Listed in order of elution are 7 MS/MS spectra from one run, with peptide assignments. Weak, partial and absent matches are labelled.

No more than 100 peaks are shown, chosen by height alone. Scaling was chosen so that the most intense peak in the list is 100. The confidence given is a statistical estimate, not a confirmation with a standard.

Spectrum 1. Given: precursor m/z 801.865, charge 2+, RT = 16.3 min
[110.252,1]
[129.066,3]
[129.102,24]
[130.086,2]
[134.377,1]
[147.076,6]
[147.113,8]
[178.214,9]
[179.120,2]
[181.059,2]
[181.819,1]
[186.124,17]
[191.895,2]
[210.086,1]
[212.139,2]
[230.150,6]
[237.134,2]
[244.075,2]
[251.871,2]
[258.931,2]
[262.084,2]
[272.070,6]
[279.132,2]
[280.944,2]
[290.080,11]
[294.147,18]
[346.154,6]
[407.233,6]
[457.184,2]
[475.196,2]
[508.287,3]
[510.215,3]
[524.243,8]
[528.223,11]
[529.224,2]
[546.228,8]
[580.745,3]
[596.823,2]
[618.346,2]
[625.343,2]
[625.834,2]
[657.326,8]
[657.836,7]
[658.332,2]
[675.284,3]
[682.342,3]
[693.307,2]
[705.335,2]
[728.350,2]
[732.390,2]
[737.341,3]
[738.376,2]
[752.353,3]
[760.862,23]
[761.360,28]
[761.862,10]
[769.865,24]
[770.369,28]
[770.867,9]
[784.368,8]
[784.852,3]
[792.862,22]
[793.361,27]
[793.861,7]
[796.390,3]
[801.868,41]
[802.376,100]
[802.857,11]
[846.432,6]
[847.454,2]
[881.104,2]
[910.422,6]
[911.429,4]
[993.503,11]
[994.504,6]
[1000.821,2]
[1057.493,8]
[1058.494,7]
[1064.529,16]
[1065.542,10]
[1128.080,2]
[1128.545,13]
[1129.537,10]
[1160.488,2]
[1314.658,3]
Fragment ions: y1+ +K 147.113, y2+ +M(+15.99) 294.147, y3+ +L 407.233, y4+ +T 508.287, y6+ +SS 682.342, y7+ +N 796.390, y8+ +N 910.422, y9+ +F 1057.493, y10+ +A 1128.545, y12++ +GK 657.326, y13++ +C(+57.02) 737.341, b2+ +EC(+57.02) 290.080, b4+ +GK 475.196, b5+ +A 546.228, b6+ +F 693.307, y1-H2O+ 129.102, y1-NH3+ 130.086, y2-CH4SO+ 230.150, y6-CH4SO+ 618.346, y7-CH4SO+ 732.390, y8-CH4SO+ 846.432, y9-CH4SO+ 993.503, y10-CH4SO+ 1064.529, y13-CH4SO++ 705.335, y13-H2O++ 728.350, b2-H2O+ 272.070, b4-H2O+ 457.184, b5-H2O+ 528.223, b6-H2O+ 675.284, a2+ 262.084, precursor-CH4SO++ 769.865, precursor-H2O++ 792.862, precursor-NH3++ 793.361, precursor++ 801.868, int(C(+57.02)GK) 346.154, b5-H2O+ 13C 529.224, y12++ 13C 657.836, y12++ 13C2 658.332, precursor-CH4SO++ 13C 770.369, precursor-CH4SO++ 13C2 770.867, precursor-NH3++ 13C 793.861, y8+ 13C 911.429, y9-CH4SO+ 13C 994.504, y9+ 13C 1058.494, y10-CH4SO+ 13C 1065.542, y10+ 13C 1129.537
What it could be:
  EC(+57.02)GKAFNNSSTLM(+15.99)K (99%)
Elemental formula: C65H107N19O24S2

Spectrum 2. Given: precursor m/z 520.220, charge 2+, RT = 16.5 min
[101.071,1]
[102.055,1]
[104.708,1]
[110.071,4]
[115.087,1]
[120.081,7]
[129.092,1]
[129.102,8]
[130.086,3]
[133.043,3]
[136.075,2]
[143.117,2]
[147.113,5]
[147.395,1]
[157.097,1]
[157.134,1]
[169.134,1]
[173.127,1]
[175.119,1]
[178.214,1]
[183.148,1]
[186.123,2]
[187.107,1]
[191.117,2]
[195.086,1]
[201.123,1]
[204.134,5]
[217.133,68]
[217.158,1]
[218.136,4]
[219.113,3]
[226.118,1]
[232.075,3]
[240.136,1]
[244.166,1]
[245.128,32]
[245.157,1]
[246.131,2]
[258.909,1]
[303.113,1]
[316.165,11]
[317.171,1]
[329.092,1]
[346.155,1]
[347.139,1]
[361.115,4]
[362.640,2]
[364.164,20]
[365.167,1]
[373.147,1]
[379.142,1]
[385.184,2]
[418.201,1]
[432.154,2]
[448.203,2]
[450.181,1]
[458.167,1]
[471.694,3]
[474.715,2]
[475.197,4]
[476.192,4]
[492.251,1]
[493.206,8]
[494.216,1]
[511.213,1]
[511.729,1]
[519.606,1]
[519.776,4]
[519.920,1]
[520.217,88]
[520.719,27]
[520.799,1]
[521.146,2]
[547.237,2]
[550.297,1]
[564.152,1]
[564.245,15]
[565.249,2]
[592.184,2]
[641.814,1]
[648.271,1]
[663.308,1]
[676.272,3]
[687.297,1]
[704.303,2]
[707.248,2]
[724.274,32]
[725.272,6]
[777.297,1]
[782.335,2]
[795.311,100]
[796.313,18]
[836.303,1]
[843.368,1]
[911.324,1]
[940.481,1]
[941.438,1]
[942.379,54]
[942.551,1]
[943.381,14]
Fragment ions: y1+ +K 147.113, y2+ +G 204.134, y3+ +C(+57.02) 364.164, y4+ +E 493.206, y5+ +A 564.245, y6+ +C(+57.02) 724.274, y6++ 362.640, y7+ +A 795.311, y8+ +F 942.379, y8++ 471.694, b2+ +PF 245.128, b3+ +A 316.165, b4+ +C(+57.02) 476.192, b5+ +A 547.237, b6+ +E 676.272, b7+ +C(+57.02) 836.303, y1-H2O+ 129.102, y1-NH3+ 130.086, y2-H2O+ 186.123, y2-NH3+ 187.107, y3-H2O+ 346.155, y3-NH3+ 347.139, y4-H2O+ 475.197, y6-NH3+ 707.248, y7-H2O+ 777.297, a2+ 217.133, a4+ 448.203, a6+ 648.271, precursor-H2O++ 511.213, precursor++ 520.217, int(FA-CO) 191.117, int(FA) 219.113, int(AC(+57.02)) 232.075, int(AC(+57.02)A) 303.113, int(C(+57.02)AE) 361.115, int(FAC(+57.02)) 379.142, int(AC(+57.02)AE) 432.154, int(FAC(+57.02)A) 450.181, int(C(+57.02)AEC(+57.02)) 521.146, E immonium 102.055, F immonium 120.081, C(cam) immonium 133.043, a2+ 13C 218.136, b2+ 13C 246.131, b3+ 13C 317.171, y3+ 13C 365.167, y4+ 13C 494.216, precursor++ 13C 520.719, y5+ 13C 565.249, y6+ 13C 725.272, y7+ 13C 796.313, y8+ 13C 943.381
What it could be:
  PFAC(+57.02)AEC(+57.02)GK (99%)
Elemental formula: C43H66N12O14S2

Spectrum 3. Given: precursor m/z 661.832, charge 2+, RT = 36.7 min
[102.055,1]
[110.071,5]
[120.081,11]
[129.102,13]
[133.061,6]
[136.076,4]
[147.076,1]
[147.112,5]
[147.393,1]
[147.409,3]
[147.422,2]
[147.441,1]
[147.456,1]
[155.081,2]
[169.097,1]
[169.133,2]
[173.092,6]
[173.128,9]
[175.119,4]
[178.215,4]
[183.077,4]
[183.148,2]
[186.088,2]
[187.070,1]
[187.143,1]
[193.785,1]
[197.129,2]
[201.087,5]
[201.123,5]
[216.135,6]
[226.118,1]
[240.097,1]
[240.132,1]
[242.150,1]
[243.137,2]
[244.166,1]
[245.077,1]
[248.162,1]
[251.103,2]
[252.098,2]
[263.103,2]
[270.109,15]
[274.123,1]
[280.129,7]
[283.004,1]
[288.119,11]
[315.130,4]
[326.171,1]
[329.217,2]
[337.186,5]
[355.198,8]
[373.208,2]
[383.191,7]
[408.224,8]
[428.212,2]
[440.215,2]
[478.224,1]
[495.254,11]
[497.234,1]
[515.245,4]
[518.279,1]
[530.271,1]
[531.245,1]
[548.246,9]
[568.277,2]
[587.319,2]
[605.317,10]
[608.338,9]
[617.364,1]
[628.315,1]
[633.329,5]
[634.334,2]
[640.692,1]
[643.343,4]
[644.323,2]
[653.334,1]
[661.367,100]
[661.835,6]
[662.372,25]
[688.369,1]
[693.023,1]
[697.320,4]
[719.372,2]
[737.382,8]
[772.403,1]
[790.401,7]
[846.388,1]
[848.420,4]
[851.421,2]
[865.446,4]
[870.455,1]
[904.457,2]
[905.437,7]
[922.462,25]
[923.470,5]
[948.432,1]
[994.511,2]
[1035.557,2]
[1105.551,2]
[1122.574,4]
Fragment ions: y1+ +N 133.061, y2+ +F 280.129, y3+ +K 408.224, y4+ +S 495.254, y5+ +L 608.338, y6+ +E 737.382, y7+ +Q 865.446, y8+ +G 922.462, y9++ +I 518.279, y10+ +S 1122.574, b2+ +EA 201.087, b3+ +S 288.119, y2-NH3+ 263.103, y6-H2O+ 719.372, y7-NH3+ 848.420, y8-H2O+ 904.457, y8-NH3+ 905.437, y10-NH3+ 1105.551, b2-H2O+ 183.077, b3-H2O+ 270.109, b4-H2O+ 383.191, b5-H2O+ 440.215, b6-H2O+ 568.277, b7-H2O+ 697.320, a1+ 102.055, a2+ 173.092, precursor++ 661.835, int(SI-CO) 173.128, int(GQ) 186.088, int(SI) 201.123, int(SK) 216.135, int(EL) 243.137, int(GQE) 315.130, int(LSK) 329.217, int(IGQE) 428.212, F immonium 120.081, y8+ 13C 923.470
What it could be:
  EASIGQELSKFN (99%)
Elemental formula: C57H91N15O21

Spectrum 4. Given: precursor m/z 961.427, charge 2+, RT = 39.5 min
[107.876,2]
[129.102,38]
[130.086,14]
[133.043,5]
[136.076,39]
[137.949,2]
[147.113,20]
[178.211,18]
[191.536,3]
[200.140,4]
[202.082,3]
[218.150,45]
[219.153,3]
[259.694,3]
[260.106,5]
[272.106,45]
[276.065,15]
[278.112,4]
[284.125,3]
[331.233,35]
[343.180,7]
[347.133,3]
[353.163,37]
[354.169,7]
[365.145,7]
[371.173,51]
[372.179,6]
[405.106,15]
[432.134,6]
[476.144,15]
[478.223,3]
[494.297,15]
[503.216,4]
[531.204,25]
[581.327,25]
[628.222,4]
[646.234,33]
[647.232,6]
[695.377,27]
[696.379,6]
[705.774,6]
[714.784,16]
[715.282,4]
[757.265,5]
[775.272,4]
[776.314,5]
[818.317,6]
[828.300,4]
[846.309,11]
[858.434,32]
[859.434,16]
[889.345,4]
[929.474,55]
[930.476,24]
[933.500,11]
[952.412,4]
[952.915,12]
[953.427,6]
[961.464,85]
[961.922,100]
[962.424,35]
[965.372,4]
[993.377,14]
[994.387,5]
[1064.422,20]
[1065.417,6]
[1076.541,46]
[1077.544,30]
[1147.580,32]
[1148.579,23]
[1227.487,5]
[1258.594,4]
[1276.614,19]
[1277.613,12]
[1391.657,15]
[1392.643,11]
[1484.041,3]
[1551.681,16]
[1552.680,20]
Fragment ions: y1+ +K 147.113, y2+ +A 218.150, y3+ +L 331.233, y4+ +Y 494.297, y5+ +S 581.327, y6+ +N 695.377, y7+ +Y 858.434, y8+ +A 929.474, y9+ +F 1076.541, y10+ +A 1147.580, y11+ +E 1276.614, y12+ +D 1391.657, y13+ +C(+57.02) 1551.681, b2+ +C(+39.99)K 272.106, b3+ +V 371.173, b4+ +C(+57.02) 531.204, b5+ +D 646.234, b6+ +E 775.272, b7+ +A 846.309, b8+ +F 993.377, b9+ +A 1064.422, b10+ +Y 1227.487, b12++ +NS 714.784, y1-H2O+ 129.102, y1-NH3+ 130.086, y2-H2O+ 200.140, y11-H2O+ 1258.594, b3-H2O+ 353.163, b5-H2O+ 628.222, b6-H2O+ 757.265, b7-H2O+ 828.300, b12-H2O++ 705.774, a3+ 343.180, a4+ 503.216, a7+ 818.317, a8+ 965.372, precursor-H2O++ 952.412, precursor-NH3++ 952.915, int(NS) 202.082, int(VC(+57.02)) 260.106, int(C(+57.02)D) 276.065, int(YN) 278.112, int(YNS-H2O) 347.133, int(YNS) 365.145, int(C(+57.02)DE) 405.106, int(C(+57.02)DEA) 476.144, int(NSYL) 478.223, C(cam) immonium 133.043, Y immonium 136.076, y2+ 13C 219.153, b3-H2O+ 13C 354.169, b3+ 13C 372.179, b5+ 13C 647.232, y6+ 13C 696.379, b12++ 13C 715.282, y7+ 13C 859.434, y8+ 13C 930.476, precursor-NH3++ 13C 953.427, b8+ 13C 994.387, b9+ 13C 1065.417, y9+ 13C 1077.544, y10+ 13C 1148.579, y11+ 13C 1277.613, y12+ 13C 1392.643, y13+ 13C 1552.680
What it could be:
  C(+39.99)KVC(+57.02)DEAFAYNSYLAK (75%)

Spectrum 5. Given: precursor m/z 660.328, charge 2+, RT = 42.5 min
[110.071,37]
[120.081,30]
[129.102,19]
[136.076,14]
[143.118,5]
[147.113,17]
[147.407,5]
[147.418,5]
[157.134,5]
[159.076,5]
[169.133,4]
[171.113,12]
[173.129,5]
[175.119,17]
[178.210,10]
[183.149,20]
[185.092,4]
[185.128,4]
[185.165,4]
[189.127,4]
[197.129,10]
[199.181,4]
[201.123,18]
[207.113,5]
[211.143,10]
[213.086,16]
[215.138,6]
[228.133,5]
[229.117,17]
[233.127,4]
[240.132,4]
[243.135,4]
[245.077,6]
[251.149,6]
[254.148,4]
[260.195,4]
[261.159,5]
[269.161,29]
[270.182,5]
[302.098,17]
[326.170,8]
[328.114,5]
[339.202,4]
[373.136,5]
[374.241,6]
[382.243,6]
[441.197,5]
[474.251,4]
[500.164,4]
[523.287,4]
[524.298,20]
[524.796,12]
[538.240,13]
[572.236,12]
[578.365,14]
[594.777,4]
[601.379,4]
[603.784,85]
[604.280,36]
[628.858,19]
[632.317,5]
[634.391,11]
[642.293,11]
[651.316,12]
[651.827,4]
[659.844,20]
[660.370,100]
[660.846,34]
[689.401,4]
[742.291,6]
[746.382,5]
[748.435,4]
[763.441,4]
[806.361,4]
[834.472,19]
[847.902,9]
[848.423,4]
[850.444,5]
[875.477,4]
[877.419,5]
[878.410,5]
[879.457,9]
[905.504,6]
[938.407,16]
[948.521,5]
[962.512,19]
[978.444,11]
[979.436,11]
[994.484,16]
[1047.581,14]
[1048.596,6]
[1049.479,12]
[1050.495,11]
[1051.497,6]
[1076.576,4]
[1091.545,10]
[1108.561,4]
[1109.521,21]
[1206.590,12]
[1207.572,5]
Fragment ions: y2+ +HL 269.161, y3+ +L 382.243, y5+ +PV 578.365, y8+ +GDE 879.457, y9+ +D 994.484, y10+ +D 1109.521, y11++ +P 603.784, b2+ +LP 211.143, b3+ +D 326.170, b4+ +D 441.197, b7+ +GDE 742.291, b9+ +PV 938.407, b11++ +LH 594.777, y2-H2O+ 251.149, y6-H2O+ 689.401, a2+ 183.149, precursor-H2O++ 651.316, int(GDE) 302.098, int(PDD) 328.114, int(PDDGD) 500.164, H immonium 110.071, y11++ 13C 604.280, precursor-H2O++ 13C 651.827
What it could be:
  LPDDGDEPVLHL (99%)
Elemental formula: C58H90N14O21

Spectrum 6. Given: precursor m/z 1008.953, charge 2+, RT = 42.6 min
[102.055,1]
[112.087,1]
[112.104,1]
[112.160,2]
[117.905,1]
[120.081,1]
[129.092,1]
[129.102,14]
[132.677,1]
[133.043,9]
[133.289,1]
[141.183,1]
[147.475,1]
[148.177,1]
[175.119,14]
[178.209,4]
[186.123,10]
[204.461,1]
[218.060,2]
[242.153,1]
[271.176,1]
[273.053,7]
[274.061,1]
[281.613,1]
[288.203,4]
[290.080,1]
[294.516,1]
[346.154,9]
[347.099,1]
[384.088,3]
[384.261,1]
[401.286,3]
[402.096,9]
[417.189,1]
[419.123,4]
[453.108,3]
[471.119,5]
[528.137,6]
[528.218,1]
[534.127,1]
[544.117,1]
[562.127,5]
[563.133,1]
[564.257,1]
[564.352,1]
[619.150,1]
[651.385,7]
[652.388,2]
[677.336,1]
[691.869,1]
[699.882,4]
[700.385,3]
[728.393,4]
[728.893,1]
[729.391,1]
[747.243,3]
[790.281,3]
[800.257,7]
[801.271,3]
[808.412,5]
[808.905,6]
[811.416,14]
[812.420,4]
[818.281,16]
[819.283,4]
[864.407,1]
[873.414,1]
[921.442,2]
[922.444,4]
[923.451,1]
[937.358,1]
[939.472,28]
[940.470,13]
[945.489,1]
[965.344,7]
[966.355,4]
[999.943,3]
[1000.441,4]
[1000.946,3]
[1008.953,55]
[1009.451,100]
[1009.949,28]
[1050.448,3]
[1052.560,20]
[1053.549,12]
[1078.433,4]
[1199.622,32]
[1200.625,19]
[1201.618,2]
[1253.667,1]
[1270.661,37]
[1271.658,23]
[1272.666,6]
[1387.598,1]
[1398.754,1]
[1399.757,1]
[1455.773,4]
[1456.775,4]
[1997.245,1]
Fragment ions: y1+ +R 175.119, y2+ +I 288.203, y3+ +L 401.286, y4+ +Y 564.352, y5+ +S 651.385, y6+ +C(+57.02) 811.416, y7+ +Q 939.472, y8+ +I 1052.560, y9+ +F 1199.622, y10+ +A 1270.661, y11+ +K 1398.754, y11++ 699.882, y12+ +G 1455.773, y12++ 728.393, y13++ +C(+57.02) 808.412, b2+ +C(+39.99)E 273.053, b3+ +E 402.096, b4+ +C(+57.02) 562.127, b5+ +G 619.150, b6+ +K 747.243, b7+ +A 818.281, b8+ +F 965.344, b9+ +I 1078.433, y2-NH3+ 271.176, y3-NH3+ 384.261, y7-NH3+ 922.444, b3-H2O+ 384.088, b4-H2O+ 544.117, a4+ 534.127, a7+ 790.281, a8+ 937.358, a9+ 1050.448, precursor-H2O++ 999.943, precursor++ 1008.953, int(GK) 186.123, int(C(+57.02)G) 218.060, int(IQ) 242.153, int(EC(+57.02)) 290.080, int(C(+57.02)GK) 346.154, int(EC(+57.02)G) 347.099, int(C(+57.02)GKA) 417.189, int(EEC(+57.02)) 419.123, E immonium 102.055, R-NH3 immonium 112.087, F immonium 120.081, C(cam) immonium 133.043, b2+ 13C 274.061, b4+ 13C 563.133, y5+ 13C 652.388, y11++ 13C 700.385, y12++ 13C 728.893, y12++ 13C2 729.391, y13++ 13C 808.905, y6+ 13C 812.420, b7+ 13C 819.283, y7-NH3+ 13C 923.451, y7+ 13C 940.470, b8+ 13C 966.355, precursor-H2O++ 13C 1000.441, precursor-H2O++ 13C2 1000.946, precursor++ 13C 1009.451, precursor++ 13C2 1009.949, y8+ 13C 1053.549, y9+ 13C 1200.625, y9+ 13C2 1201.618, y10+ 13C 1271.658, y10+ 13C2 1272.666, y11+ 13C 1399.757, y12+ 13C 1456.775
What it could be:
  C(+39.99)EEC(+57.02)GKAFIQC(+57.02)SYLIR (75%)

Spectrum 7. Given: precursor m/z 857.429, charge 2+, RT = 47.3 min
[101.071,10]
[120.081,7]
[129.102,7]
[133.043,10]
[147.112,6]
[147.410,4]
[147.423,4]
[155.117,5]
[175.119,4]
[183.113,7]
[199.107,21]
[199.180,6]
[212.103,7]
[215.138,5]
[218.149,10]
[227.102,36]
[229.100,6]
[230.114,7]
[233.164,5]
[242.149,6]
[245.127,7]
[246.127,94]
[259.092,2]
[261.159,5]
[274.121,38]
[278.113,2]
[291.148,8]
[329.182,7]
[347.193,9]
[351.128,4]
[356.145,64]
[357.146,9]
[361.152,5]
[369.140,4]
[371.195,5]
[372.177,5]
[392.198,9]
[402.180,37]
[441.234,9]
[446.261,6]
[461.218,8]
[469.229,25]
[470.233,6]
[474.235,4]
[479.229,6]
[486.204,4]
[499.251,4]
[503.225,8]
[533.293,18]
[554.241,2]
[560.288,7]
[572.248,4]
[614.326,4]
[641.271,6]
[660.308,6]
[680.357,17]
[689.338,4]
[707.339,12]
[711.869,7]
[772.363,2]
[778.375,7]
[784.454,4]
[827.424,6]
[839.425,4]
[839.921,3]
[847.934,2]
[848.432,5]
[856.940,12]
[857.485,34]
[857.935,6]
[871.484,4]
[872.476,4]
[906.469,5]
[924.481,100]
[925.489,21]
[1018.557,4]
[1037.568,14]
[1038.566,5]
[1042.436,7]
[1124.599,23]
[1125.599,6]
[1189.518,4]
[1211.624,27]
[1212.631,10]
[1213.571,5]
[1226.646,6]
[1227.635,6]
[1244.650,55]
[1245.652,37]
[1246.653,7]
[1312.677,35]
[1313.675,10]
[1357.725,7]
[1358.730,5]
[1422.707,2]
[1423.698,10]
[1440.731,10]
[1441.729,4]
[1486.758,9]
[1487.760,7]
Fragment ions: y1+ +K 147.112, y2+ +A 218.149, y3+ +E 347.193, y4+ +V 446.261, y5+ +S 533.293, y6+ +F 680.357, y7+ +F 827.424, y8+ +P 924.481, y9+ +L 1037.568, y10+ +S 1124.599, y11+ +S 1211.624, y12+ +T 1312.677, y13+ +Q 1440.731, b2+ +C(+57.02)L 274.121, b3+ +Q 402.180, b4+ +T 503.225, y1-H2O+ 129.102, y3-H2O+ 329.182, y8-H2O+ 906.469, y13-H2O+ 1422.707, y13-NH3+ 1423.698, y13-H2O++ 711.869, b4-NH3+ 486.204, b5-H2O+ 572.248, b7-H2O+ 772.363, a1+ 133.043, a2+ 246.127, precursor-H2O++ 848.432, int(QT-H2O) 212.103, int(QT) 230.114, int(LQ) 242.149, int(PF) 245.127, int(PFF) 392.198, int(PFFS) 479.229, int(PFFSVE) 707.339, Q immonium 101.071, F immonium 120.081, y8+ 13C 925.489, y9+ 13C 1038.566, y10+ 13C 1125.599, y11+ 13C 1212.631, y12+ 13C 1313.675, y13+ 13C 1441.729
What it could be:
  C(+57.02)LQTSSLPFFSVEAK (99%)
Elemental formula: C77H120N18O24S

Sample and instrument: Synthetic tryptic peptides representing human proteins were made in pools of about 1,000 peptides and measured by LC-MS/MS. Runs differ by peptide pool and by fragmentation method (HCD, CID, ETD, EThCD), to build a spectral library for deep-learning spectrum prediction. Experimental condition: run type: standard; material: synthetic tryptic peptide pool. Instrument = Orbitrap Fusion ETD; fragmentation = HCD. Sample: chemically synthesised peptides.